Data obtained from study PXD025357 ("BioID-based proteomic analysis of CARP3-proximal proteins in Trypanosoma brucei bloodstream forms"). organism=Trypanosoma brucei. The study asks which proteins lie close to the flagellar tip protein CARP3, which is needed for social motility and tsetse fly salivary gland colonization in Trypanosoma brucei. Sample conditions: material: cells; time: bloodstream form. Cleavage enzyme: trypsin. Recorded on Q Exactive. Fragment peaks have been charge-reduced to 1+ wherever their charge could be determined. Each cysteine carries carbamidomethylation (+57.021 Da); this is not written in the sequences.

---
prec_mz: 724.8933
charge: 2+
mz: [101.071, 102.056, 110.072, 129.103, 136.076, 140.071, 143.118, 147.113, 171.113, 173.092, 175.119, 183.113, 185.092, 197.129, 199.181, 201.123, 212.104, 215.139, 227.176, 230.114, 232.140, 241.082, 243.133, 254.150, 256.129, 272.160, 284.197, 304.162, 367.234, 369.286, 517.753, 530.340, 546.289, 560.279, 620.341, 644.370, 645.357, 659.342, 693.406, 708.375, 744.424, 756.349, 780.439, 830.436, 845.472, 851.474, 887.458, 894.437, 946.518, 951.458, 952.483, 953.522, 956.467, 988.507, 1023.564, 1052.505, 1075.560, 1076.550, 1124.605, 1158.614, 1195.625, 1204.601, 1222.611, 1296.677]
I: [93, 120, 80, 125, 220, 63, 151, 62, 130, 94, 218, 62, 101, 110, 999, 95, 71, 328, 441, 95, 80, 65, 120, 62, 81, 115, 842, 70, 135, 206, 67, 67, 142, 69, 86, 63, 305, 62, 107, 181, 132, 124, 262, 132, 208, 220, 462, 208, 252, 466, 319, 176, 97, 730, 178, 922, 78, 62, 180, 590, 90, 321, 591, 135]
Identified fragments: 175.12: y1+ +R | 708.38: y6+ | 894.44: y8+ +GE | 951.46: y9+ +G | 1052.51: y10+ +T | 1222.61: y12+ +GL | 227.18: b2+ +II | 284.20: b3+ +G | 644.37: y6-CH4SO+ | 830.44: y8-CH4SO+ | 887.46: y9-CH4SO+ | 988.51: y10-CH4SO+ | 517.75: y10-H2O++ | 1158.61: y12-CH4SO+ | 1204.60: y12-H2O+ | 659.34: y13-H2O++ | 199.18: a2+ | 254.15: int. GLT-H2O | 272.16: int. GLT | 102.06: Imm-E
Top hit: IIGLTGGETM[+15.9949]ATIR - firm, 99%
Elemental formula: C61H109N17O21S
Calculated mass: 1447.7705 Da
Error: +1.1 ppm
Share of listed intensity explained: 56%
Bonds covered: 7 of 13
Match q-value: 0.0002
Source protein: Uncharacterized protein (Tb11.1380, Q4FKA8)
Precursor neutral mass: 1447.772 Da
Stretches of unproven order: G7-E8, T9-I13